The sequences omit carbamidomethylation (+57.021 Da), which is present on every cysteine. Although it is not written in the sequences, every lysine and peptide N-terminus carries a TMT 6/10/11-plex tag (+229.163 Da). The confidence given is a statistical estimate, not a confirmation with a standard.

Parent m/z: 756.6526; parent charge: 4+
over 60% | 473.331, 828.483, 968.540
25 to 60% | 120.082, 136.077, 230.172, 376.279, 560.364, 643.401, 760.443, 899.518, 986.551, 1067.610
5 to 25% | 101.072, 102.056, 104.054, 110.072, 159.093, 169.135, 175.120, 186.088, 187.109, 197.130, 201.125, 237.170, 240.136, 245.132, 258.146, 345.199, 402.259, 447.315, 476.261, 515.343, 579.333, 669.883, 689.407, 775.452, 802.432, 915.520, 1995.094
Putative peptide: TALQNAASVASLM[Oxidation]LTTDCAVAESPK
Estimated confidence: highly likely, 90%
PTMs: oxidation on M13
Share of listed intensity explained: 76%
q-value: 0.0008
Neutral mass: 3022.581 Da
Stretches of unproven order: T1-A2, N5-A6, V9-V20
Fragment annotation: {"imm. Q": 101.072, "imm. E": 102.056, "imm. M": 104.054, "int NA": 186.088, "int SV": 187.109, "int SL": 201.125, "intact tag": 230.172, "y2++": 237.170, "int ASV-H2O": 240.136, "int ASV": 258.146, "y1": 376.279, "b2": 402.259, "y2": 473.331, "b3": 515.343, "y3": 560.364, "b4": 643.401, "y4": 689.407, "y5": 760.443, "b6": 828.483, "b7": 899.518, "b8-H2O": 968.540, "b8": 986.551, "b9-H2O": 1067.610}

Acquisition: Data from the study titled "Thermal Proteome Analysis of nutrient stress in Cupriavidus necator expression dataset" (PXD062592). The sample originates from Cupriavidus necator H16. The proteins underwent trypsin digestion. The instrument used was Q Exactive. Fragments with a clear isotope pattern were recalculated as singly charged ions.